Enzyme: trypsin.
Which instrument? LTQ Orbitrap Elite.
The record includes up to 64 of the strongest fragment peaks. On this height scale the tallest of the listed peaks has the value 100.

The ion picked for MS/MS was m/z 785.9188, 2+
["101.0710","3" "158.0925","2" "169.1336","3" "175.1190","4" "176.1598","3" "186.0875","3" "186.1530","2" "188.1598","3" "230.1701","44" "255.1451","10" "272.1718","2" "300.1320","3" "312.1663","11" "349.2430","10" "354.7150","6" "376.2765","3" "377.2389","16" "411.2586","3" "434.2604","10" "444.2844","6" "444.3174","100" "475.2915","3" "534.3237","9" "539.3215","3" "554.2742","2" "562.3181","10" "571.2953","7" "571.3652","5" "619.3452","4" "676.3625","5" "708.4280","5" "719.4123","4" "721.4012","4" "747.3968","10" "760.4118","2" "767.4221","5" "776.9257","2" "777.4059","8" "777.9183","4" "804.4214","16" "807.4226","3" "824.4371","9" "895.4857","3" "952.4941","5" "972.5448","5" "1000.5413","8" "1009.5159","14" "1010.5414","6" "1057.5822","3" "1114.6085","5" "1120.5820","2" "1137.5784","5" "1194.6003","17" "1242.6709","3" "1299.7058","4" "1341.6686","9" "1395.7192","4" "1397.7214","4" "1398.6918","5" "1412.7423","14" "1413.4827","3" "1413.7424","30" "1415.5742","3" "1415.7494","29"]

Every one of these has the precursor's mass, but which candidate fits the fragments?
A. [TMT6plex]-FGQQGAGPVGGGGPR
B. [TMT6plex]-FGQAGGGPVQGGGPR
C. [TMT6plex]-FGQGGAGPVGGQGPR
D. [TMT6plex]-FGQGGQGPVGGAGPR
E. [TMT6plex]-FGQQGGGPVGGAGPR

Option C. Matched b and y ions per candidate: 10 for A, 14 for B, 17 for C, 15 for D and 13 for E.

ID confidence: 99%
Peak annotations: 175.1190: y1 +R, 272.1718: y2 +P, 571.2953: y6, 767.4221: y8 +PV, 824.4371: y9 +G, 952.4941: y11 +GA, 1009.5159: y12 +G, 1137.5784: y13 +Q, 1194.6003: y14 +G, 377.2389: b1 +[TMT6plex]-F, 434.2604: b2 +G, 562.3181: b3 +Q, 619.3452: b4 +G, 676.3625: b5 +G, 747.3968: b6 +A, 804.4214: b7 +G, 1000.5413: b9 +PV, 158.0925: y1-NH3, 255.1451: y2-NH3, 312.1663: y3-NH3, 554.2742: y6-NH3, 349.2430: a1, 534.3237: a3, 972.5448: a9, 777.4059: parent-NH3^2, 186.0875: int. GGA, 300.1320: int. GQGG, 101.0710: immonium Q, 230.1701: cleaved tag